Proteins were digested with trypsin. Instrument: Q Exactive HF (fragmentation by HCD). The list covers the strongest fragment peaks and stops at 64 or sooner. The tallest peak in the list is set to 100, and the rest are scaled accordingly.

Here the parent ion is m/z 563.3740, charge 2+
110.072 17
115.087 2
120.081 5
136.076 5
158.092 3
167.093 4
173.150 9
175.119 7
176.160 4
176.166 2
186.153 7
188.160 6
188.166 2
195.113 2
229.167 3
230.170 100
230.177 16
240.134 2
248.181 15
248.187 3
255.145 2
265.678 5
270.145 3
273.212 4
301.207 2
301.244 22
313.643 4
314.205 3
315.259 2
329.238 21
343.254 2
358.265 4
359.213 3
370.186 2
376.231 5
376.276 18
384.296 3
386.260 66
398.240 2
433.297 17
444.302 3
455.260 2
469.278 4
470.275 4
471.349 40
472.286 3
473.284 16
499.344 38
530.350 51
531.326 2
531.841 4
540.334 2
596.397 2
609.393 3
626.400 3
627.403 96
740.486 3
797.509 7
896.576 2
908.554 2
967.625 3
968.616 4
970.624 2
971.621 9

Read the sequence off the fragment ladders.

The 2+ precursor ion, m/z 563.3740, has neutral mass 1124.733 Da.

The y ladder begins at 19.018 (water plus a proton) and is read from the C-terminus:
y1 376.276: +357.258 = K(+229.16)
y2 433.297: +57.021 = G
y3 530.350: +97.053 = P
y4 627.403: +97.053 = P
y5 740.486: +113.083 = L/I
y6 797.509: +57.023 = G
Intact peptide (MH+) less the final y ion: 328.23 = V with the terminal +229.16

b ladder, starting at 1.007 for a proton, read from the N-terminus:
b1 329.238: +328.231 = V with the terminal +229.16
b2 386.260: +57.022 = G
b3 499.344: +113.084 = L/I
b4 596.397: +97.053 = P
(MH+ - H2O) less the final b ion: 511.33 = an unassigned stretch

The match is [TMT6plex]-VGLPPGK[TMT6plex] (calculated mass 1124.732 Da). The steps do not tell L from I, so the letters chosen there are not shown by the ladders.

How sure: 0.99
Labelled peaks: 195.113 [int(PP)], 230.170 [whole tag], 301.244 [a1], 314.205 [y4++], 329.238 [b1], 358.265 [a2], 376.276 [y1], 386.260 [b2], 433.297 [y2], 471.349 [a3], 499.344 [b3], 530.350 [y3], 596.397 [b4], 609.393 [y4-H2O], 627.403 [y4], 740.486 [y5], 797.509 [y6]